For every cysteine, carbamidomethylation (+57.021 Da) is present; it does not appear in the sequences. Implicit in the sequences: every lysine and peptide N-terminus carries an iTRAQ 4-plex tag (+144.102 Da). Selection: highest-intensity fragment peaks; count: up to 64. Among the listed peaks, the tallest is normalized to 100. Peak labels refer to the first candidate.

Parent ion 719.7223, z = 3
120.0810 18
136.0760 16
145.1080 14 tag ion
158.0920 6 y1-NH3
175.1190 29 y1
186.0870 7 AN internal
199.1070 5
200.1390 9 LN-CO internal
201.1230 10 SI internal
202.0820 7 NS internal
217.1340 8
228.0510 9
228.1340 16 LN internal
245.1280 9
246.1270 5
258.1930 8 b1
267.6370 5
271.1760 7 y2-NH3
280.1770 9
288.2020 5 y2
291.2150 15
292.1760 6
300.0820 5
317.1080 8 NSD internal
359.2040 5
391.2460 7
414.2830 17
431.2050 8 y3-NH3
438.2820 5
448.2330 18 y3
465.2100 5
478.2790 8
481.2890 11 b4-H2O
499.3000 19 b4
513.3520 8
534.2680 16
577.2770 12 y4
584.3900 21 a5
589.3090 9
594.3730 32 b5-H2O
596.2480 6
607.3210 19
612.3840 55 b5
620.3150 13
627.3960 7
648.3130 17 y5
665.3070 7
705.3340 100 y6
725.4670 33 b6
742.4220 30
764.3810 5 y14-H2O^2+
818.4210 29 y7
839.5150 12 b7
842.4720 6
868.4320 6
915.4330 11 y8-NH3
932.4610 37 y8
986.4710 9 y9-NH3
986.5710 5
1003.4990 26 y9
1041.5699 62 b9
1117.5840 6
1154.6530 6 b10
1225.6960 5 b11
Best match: IGPSILNSDLANLGAECLR (99%)
Matched intensity: 69%
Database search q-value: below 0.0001
Order not shown by the fragments: G2-S4, S8-D9

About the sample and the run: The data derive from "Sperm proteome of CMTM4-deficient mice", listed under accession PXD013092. The sample comes from Mus musculus. Experimental condition: material: sperm; itraq mix: Cmtm4 knockout and wild type. The protein sample was treated with trypsin for digestion. The instrument used was Q Exactive.